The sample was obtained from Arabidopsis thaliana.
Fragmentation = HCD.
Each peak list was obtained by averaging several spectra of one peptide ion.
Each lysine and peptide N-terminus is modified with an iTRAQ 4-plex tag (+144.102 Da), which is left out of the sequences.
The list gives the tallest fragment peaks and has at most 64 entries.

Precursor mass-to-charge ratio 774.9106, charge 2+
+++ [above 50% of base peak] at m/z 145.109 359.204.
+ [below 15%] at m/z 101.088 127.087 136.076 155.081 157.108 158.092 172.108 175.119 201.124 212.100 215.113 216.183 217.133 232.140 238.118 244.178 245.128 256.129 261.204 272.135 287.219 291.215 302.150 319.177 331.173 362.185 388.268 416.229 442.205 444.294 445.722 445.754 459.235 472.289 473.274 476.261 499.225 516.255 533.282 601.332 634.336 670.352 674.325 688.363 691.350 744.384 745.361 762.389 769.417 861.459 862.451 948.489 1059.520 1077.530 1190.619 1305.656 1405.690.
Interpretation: VDIESVAGTGPFGR
ID confidence: very strong, 99%
PTMs: only the fixed ones
Theoretical neutral mass: 1547.8066 Da
Share of listed intensity explained: 88%
Bonds covered: 12 of 13
Organism: Arabidopsis thaliana
Peak annotations:
127.087,int(GP-CO)
145.109,tag ion
155.081,int(GP)
157.108,y1-H2O
158.092,y1-NH3
175.119,y1
215.113,y2-NH3
216.183,a1
217.133,int(PF-CO)
232.140,y2
238.118,int(TGP-H2O)
244.178,b1
245.128,int(PF)
256.129,int(TGP)
302.150,int(GPF)
359.204,b2
362.185,y3-NH3
444.294,a3
459.235,y4-NH3
472.289,b3
476.261,y4
516.255,y5-NH3
533.282,y5
601.332,b4
634.336,y6
670.352,b5-H2O
674.325,y7-NH3
688.363,b5
691.350,y7
744.384,y8-H2O
745.361,y8-NH3
762.389,y8
769.417,b6-H2O
861.459,y9
862.451,y9 isotope
948.489,y10
1059.520,y11-H2O
1077.530,y11
1190.619,y12